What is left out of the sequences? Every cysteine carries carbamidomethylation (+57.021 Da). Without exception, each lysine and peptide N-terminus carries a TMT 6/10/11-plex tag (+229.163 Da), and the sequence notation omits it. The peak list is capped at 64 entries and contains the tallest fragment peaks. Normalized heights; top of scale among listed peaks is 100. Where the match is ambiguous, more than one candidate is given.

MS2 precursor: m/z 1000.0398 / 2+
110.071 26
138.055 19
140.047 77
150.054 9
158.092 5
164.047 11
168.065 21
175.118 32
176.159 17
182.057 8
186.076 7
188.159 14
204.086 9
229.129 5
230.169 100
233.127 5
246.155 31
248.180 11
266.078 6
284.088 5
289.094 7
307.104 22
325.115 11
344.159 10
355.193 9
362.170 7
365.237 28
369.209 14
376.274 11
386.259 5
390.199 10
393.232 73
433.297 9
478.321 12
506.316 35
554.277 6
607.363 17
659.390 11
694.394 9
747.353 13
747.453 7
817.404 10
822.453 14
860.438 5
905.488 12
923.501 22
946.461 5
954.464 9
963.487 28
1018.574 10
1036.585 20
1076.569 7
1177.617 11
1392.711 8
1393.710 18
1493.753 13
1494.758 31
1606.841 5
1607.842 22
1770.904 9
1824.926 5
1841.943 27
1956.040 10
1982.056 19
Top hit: YITSQTLPYTVQEAR (prob. 0.99)
Chemical formula: C87[13C]4H144N21[15N]O28; Monoisotopic mass: 1998.0625 Da; Precursor error: +1.3 ppm; Cleavages seen: 9 of 14; From protein: Uncharacterized protein (NEMVEDRAFT_v1g237299, A7SJ36); Location: 67-81; Observed mass: 1998.065 Da
Annotated peaks: 158.092 = y1-NH3 | 175.118 = y1 | 229.129 = y2-NH3 | 230.169 = whole tag | 246.155 = y2 | 344.159 = internal-PYT-H2O | 362.170 = internal-PYT | 365.237 = a1 | 393.232 = b1 | 478.321 = a2 | 506.316 = b2 | 607.363 = b3 | 694.394 = b4 | 822.453 = b5 | 905.488 = b6-H2O | 923.501 = b6 | 946.461 = y8-NH3 | 963.487 = y8 | 1018.574 = b7-H2O | 1036.585 = b7 | 1076.569 = y9 | 1177.617 = y10 | 1392.711 = y12 | 1493.753 = y13 | 1606.841 = y14 | 1607.842 = b12-NH3

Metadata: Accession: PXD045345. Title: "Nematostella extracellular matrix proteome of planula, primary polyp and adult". In terms of species, the sample is from Nematostella vectensis. Proteolytic enzyme: trypsin. Data were collected on Q Exactive.